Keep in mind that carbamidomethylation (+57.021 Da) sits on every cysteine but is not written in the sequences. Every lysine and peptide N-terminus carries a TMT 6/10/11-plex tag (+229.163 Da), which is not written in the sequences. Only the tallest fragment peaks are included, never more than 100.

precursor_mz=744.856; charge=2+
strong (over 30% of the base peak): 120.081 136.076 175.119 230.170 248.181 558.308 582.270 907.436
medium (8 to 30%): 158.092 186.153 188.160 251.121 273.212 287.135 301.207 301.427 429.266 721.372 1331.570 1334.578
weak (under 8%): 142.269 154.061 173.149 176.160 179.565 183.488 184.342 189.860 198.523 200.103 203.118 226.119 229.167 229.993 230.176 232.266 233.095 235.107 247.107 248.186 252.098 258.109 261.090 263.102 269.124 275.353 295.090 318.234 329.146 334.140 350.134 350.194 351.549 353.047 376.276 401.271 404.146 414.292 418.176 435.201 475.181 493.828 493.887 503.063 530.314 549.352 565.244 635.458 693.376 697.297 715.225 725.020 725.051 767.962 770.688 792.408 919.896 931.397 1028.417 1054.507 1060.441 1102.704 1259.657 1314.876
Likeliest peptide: AQEYADFMER - 99%
PTMs: only the fixed ones
Molecular formula: C62[13C]4H98N15[15N]O21S
Explained intensity: 71%
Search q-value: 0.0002
Observed mass: 1487.697 Da
Residues the ladder does not order: M8-E9
Fragment assignments:
mz,ion
175.119,y1 +R
435.201,y3 +ME
582.270,y4 +F
697.297,y5 +D
931.397,y7 +YA
1060.441,y8 +E
301.207,b1 +A
429.266,b2 +Q
558.308,b3 +E
721.372,b4 +Y
792.408,b5 +A
907.436,b6 +D
1054.507,b7 +F
158.092,y1-NH3
287.135,y2-NH3
418.176,y3-NH3
565.244,y4-NH3
273.212,a1
401.271,a2
530.314,a3
693.376,a4
233.095,int(ME-CO)
235.107,int(YA)
258.109,int(QE)
261.090,int(ME)
263.102,int(DF)
334.140,int(ADF)
350.134,int(YAD)
120.081,imm(F)
136.076,imm(Y)
230.170,intact tag

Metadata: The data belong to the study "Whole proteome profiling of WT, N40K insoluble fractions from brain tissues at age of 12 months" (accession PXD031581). Species of origin: Mus musculus. The protease used was trypsin. Precursors were fragmented using HCD; instrument: Q Exactive HF.